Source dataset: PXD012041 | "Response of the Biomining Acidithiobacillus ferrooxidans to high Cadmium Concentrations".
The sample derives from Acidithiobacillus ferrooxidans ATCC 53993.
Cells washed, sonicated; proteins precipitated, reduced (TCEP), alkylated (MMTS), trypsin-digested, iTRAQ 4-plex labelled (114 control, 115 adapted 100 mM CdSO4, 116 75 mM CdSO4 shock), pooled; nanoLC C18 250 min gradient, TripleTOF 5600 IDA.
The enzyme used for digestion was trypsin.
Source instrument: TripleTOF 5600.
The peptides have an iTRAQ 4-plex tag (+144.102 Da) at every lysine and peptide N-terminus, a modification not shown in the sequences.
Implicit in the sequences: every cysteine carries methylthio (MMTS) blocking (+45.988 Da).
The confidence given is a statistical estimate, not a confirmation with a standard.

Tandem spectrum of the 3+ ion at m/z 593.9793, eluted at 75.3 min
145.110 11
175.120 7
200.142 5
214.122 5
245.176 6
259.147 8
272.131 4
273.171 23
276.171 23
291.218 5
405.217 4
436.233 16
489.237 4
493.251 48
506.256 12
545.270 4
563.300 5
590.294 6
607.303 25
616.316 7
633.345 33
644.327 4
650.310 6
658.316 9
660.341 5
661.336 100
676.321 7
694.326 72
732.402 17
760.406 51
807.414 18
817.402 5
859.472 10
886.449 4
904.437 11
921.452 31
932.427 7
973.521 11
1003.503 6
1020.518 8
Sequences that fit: {"QYGPAVVNISTTETR": "99%"}
Matched intensity: 84%
Bonds covered: 13 of 14
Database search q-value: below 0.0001
Protein's organism: Acidithiobacillus ferrooxidans
Precursor neutral mass: 1778.916 Da
Ions assigned: 175.12 = y1, 276.17 = y2, 506.26 = y4, 607.30 = y5, 694.33 = y6, 807.41 = y7, 921.45 = y8, 1020.52 = y9, 273.17 = b1, 436.23 = b2, 493.25 = b3, 590.29 = b4, 661.34 = b5, 760.41 = b6, 859.47 = b7, 973.52 = b8, 489.24 = y4-NH3, 676.32 = y6-H2O, 904.44 = y8-NH3, 1003.50 = y9-NH3, 644.33 = b5-NH3, 245.18 = a1, 633.35 = a5, 145.11 = tag ion